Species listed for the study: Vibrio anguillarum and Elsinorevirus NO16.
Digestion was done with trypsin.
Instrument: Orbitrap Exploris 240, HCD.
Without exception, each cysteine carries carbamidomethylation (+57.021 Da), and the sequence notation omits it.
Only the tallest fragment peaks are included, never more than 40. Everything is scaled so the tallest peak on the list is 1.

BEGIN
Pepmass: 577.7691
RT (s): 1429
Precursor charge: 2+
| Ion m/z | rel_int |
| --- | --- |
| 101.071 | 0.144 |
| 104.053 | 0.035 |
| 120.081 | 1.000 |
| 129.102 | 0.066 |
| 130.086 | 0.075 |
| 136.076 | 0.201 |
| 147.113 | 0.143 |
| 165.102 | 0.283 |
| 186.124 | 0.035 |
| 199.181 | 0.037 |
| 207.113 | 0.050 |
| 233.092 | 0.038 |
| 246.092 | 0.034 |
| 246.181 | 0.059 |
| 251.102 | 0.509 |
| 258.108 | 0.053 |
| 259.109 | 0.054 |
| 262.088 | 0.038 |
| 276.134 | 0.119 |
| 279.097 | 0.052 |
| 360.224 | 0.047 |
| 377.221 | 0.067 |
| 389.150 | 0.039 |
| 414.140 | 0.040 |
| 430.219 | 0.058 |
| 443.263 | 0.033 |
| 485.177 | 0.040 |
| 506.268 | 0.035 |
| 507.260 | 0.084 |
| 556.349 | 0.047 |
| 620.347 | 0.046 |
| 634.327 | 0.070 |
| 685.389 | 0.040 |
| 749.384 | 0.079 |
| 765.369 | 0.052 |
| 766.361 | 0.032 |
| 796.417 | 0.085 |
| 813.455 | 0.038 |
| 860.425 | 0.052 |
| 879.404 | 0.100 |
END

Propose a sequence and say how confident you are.
#1 FQNMGAQ(+0.98)MVK (almost certain)

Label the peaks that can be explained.
101.071  imm Q
104.053  imm M
120.081  imm F
129.102  y1-18
130.086  y1-17
147.113  y1
246.092  internal NM
246.181  y2
258.108  internal GAQ(+0.98)
259.109  b2-17
276.134  b2
377.221  y3
389.150  internal MGAQ(+0.98)
506.268  y4
634.327  y6
765.369  y7
879.404  y8

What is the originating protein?
Chaperonin GroEL (groL, A0ABD4KMS5, Vibrio anguillarum), residues 66 to 75.